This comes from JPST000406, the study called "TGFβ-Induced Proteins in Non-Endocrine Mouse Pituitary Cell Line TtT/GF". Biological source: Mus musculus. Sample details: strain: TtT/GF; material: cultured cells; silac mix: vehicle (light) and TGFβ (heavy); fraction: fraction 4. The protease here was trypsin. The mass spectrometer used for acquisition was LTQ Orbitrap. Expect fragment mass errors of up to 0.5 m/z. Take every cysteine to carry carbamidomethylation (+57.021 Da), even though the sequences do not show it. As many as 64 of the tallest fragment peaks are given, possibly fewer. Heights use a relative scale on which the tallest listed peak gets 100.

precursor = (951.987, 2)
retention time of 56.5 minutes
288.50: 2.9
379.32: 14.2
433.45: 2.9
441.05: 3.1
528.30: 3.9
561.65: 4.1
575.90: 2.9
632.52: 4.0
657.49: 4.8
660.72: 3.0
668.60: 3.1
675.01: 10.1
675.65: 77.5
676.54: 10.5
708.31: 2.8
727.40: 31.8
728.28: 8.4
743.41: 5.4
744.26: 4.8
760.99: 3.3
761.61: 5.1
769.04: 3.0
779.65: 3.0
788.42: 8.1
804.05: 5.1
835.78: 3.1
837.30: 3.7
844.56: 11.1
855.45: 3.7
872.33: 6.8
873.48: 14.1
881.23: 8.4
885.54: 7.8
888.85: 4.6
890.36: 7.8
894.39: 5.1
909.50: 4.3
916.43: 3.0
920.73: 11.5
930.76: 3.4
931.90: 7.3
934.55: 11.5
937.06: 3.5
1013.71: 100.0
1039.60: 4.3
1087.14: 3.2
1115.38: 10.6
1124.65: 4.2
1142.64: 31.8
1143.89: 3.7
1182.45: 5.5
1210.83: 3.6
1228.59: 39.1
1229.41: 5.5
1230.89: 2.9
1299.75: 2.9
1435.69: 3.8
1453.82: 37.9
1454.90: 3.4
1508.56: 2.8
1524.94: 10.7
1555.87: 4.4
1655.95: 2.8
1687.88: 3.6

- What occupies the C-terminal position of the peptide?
  Arginine (R)

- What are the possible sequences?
  SQSFPDVEPQLPQAPTR(+6)
Confidence: 99%
Could also be: n/a

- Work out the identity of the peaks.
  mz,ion
379.32,y3
657.49,y6-H2O
675.65,y6
676.54,y6 iso1
727.40,y13^2+
743.41,b7-H2O
788.42,y7
844.56,y15^2+
872.33,b8-H2O
873.48,b8-NH3
890.36,b8
916.43,y8
1013.71,y9
1115.38,b10
1124.65,y10-H2O
1142.64,y10
1228.59,b11
1229.41,b11 iso1
1453.82,y13
1454.90,y13 iso1
1524.94,b14
1687.88,y15

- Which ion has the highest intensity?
  Ion y9 is the peak at m/z 1013.71: the last 9 residues (PQLPQAPTR), charge 1+.

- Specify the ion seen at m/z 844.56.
  Peak at m/z 844.56, assigned y15^2+: the last 15 residues (SFPDVEPQLPQAPTR), charge 2+.

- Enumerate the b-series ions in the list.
  b8, b10, b11 and b14.

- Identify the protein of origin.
  Tensin-1 (Tns1, E9Q0S6), residues 790 to 806.